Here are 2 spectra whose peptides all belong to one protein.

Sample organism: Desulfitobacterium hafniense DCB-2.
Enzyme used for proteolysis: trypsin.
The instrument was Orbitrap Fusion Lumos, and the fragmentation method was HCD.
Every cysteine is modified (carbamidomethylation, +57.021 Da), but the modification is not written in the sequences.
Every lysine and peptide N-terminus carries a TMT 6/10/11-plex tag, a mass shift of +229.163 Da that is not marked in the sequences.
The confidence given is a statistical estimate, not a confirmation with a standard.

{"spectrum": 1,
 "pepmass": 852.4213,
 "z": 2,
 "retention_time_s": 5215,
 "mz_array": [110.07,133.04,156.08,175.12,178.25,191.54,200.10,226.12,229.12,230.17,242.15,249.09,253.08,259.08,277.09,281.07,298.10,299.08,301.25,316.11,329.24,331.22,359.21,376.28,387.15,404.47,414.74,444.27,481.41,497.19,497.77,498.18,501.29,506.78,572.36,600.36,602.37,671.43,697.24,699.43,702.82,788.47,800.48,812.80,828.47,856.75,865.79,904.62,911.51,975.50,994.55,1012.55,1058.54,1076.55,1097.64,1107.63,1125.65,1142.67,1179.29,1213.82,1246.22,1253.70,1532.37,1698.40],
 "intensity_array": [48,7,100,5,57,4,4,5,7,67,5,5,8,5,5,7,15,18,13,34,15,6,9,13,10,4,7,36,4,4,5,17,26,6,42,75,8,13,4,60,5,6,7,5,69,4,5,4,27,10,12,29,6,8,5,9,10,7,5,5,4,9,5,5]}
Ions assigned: y1 156.08; y2 316.11; y3 387.15; b1 329.24; b2 444.27; b3 501.29; b4 600.36; b5 699.43; b6 828.47; b7 975.50; b8 1076.55; y2-H2O 298.10; y4-H2O 497.19; y4-NH3 498.18; b7-CH4SO 911.51; b8-CH4SO 1012.55; b8-H2O 1058.54; b9-CH4SO 1125.65; b10-CH4SO 1253.70; a1 301.25; a4 572.36; a5 671.43; a6 800.48; int(QA) 200.10; int(VE) 229.12; int(LQ) 242.15; int(M(+15.99)T) 249.09; int(EM(+15.99)-H2O) 259.08; int(EM(+15.99)) 277.09; immonium H 110.07; immonium C(cam) 133.04; cleaved tag 230.17
Rank 1: VDGVVEM(+15.99)TLQACH
Chance of being right: 0.99

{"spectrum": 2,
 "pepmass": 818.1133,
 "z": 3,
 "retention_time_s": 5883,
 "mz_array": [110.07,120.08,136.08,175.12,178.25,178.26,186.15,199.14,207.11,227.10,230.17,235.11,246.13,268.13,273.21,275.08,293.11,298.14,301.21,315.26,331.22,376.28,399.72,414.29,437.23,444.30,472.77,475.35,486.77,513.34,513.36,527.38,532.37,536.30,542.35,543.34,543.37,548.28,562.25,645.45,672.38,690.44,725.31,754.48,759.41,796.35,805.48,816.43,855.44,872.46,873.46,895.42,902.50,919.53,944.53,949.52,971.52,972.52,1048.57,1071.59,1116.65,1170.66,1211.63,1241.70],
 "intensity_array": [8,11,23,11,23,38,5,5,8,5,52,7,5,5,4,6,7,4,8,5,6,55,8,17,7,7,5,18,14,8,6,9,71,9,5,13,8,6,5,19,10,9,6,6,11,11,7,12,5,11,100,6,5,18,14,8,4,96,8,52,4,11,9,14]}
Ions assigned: y1 376.28; y2 475.35; y3 532.37; y4 645.45; y5 805.48; y6 919.53; y7 1048.57; y8 1211.63; b1 301.21; b2 414.29; b3 543.34; b4 672.38; b5 759.41; b6 816.43; b7 873.46; b8 972.52; b9 1071.59; b10 1170.66; b11 1241.70; y6-NH3 902.50; b7-H2O 855.44; a1 273.21; a8 944.53; int(VV) 199.14; int(AY-CO) 207.11; int(AY) 235.11; int(NC) 275.08; int(YE) 293.11; immonium Y 136.08; cleaved tag 230.17
Rank 1: AIEESGGVVVAYENCIGVK
Chance of being right: 0.99

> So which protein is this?
2-hydroxyglutaryl-CoA dehydratase D-component (Dhaf_3912, B8FSD9).

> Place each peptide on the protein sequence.
AIEESGGVVVAYENCIGVK (260-278), VDGVVEMTLQACH (325-337).

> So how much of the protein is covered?
A total of 32 of 384 residues (8%).